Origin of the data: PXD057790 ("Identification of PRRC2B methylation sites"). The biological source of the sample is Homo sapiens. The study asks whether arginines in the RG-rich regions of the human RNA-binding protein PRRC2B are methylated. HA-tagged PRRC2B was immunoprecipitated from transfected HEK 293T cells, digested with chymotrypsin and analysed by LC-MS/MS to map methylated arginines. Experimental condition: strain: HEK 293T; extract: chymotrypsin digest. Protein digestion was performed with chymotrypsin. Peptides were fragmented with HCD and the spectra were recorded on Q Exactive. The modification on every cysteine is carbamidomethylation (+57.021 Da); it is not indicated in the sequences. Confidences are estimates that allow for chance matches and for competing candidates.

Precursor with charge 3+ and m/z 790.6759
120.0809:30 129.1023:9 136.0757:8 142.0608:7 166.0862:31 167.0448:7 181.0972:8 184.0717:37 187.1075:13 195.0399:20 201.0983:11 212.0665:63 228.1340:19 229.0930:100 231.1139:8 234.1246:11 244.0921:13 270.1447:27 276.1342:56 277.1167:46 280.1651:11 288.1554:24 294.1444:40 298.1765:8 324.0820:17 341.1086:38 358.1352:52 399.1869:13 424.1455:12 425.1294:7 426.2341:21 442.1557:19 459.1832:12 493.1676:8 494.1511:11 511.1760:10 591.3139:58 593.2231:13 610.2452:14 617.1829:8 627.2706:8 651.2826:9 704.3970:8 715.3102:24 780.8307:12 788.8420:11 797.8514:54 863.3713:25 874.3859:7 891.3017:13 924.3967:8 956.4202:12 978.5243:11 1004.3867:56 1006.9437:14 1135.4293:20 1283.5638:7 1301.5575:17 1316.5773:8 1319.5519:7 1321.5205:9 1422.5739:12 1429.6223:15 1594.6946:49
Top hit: NNETSVMPCEDDHHLPTVQF
Chance of being right: 99%
Mods: only the fixed ones
Precursor error: +0.3 ppm
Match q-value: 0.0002
Organism: Homo sapiens
Precursor neutral mass: 2369.006 Da
Order not shown by the fragments: S5-V6, P8-D12, P16-V18
Fragment matches:
mz,ion
166.0862,y1
294.1444,y2
591.3139,y5
704.3970,y6
978.5243,y8
1594.6946,y13
797.8514,y13 2+
863.3713,y14 2+
956.4202,y16 2+
1006.9437,y17 2+
229.0930,b2
358.1352,b3
459.1832,b4
276.1342,y2-H2O
277.1167,y2-NH3
788.8420,y13-H2O 2+
212.0665,b2-NH3
341.1086,b3-NH3
442.1557,b4-NH3
627.2706,b6-H2O
201.0983,a2
187.1075,internal SV
228.1340,internal VQ
231.1139,internal VM
244.0921,internal NE
270.1447,internal TSV-H2O
280.1651,internal PTV-H2O
288.1554,internal TSV
298.1765,internal PTV
426.2341,internal PTVQ
617.1829,internal PCEDD
120.0809,imm(F)